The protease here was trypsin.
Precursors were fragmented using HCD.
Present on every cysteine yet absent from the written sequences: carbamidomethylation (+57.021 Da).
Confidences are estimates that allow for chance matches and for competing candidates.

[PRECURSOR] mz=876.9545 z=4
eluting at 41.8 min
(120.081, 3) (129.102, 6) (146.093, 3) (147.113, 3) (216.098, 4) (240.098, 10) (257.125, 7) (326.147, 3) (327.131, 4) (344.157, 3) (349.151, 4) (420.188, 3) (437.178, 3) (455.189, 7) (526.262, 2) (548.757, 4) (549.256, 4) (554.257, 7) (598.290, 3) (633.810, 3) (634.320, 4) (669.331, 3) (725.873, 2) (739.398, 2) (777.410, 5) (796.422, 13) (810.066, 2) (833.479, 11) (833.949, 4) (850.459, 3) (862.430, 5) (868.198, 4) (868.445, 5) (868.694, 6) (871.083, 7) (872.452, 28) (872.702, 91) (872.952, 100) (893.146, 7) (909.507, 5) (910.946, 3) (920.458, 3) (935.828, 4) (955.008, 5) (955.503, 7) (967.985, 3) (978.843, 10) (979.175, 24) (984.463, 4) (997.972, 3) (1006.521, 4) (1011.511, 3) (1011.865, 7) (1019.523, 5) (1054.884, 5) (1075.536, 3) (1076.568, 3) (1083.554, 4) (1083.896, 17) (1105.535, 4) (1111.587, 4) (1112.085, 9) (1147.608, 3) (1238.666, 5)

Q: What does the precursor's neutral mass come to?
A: 3503.789 Da, obtained as 4 × (m/z − 1.00728).

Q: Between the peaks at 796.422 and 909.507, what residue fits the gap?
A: gap=113.085; residue=leucine or isoleucine (L/I); residue mass=113.084

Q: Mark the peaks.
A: 147.113 y1 +K | 739.398 y6 | 796.422 y7 +G | 909.507 y8 +L | 1238.666 y11 +SEL | 777.410 y14^2 +SEV | 833.949 y15^2 +I | 955.008 y17^2 +NQ | 1019.523 y18^2 +E | 1111.587 y20^2 +AL | 935.828 y25^3 | 978.843 y26^3 +E | 1011.865 y27^3 +V | 1083.554 y29^3 +SQ | 257.125 b2 +QQ | 344.157 b3 +S | 129.102 y1-H2O | 240.098 b2-NH3 | 326.147 b3-H2O | 327.131 b3-NH3 | 455.189 b4-NH3 | 554.257 b5-NH3 | 548.757 b9-NH3^2 | 598.290 b10-NH3^2 | 633.810 b11-NH3^2 | 669.331 b12-NH3^2 | 725.873 b13-NH3^2 | 910.946 b16-H2O^2 | 967.985 b17-NH3^2 | 1075.536 b19-H2O^2 | 872.452 precursor-H2O^4 | 872.702 precursor-NH3^4 | 216.098 internal QS | 549.256 b9-NH3^2+i | 872.952 precursor-NH3^4+i | 955.503 y17^2+i | 979.175 y26^3+i | 1112.085 y20^2+i

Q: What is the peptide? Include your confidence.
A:
#1 QQSQVEEQRVAALENQISEVSELLGTYEKAK [99%]

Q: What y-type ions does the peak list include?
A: y1, y6, y7, y8, y11, y14, y15, y17, y18, y20, y25, y26, y27 and y29.

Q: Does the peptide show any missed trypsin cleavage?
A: Missed sites: 2, after R9 and K29.

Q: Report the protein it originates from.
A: GRIP and coiled-coil domain-containing protein 1 (GCC1, Q96CN9), residues 354 to 384.

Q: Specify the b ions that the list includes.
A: b2 and b3.